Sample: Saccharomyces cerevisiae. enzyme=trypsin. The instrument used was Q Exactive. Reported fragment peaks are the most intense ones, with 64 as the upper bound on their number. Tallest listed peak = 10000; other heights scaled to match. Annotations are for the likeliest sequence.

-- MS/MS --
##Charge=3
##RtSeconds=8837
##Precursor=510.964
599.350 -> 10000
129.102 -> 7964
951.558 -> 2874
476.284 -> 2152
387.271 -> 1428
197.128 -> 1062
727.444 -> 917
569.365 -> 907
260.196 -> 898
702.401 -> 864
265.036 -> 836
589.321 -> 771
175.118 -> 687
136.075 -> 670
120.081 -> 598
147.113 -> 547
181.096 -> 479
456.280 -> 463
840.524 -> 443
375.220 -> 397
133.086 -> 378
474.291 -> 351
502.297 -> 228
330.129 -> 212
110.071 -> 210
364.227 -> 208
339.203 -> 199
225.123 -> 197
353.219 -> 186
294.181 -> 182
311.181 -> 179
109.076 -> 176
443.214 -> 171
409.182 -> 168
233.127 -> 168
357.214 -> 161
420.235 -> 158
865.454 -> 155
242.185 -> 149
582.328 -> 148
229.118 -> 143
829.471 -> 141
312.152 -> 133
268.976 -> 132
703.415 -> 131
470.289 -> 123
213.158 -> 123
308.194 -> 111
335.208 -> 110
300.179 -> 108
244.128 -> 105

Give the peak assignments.
  147.11 y1
  260.20 y2
  375.22 y3
  474.29 y4
  589.32 y5
  702.40 y6
  865.45 y7
  244.13 b2
  357.21 b3
  456.28 b4
  569.37 b5
  829.47 b7
  129.10 y1-H2O
  242.19 y2-H2O
  339.20 b3-H2O
  136.08 Y immonium

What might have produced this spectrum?
1. DKLVLPYLDVDLK	almost certain

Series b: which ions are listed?
b2, b3, b4, b5 and b7.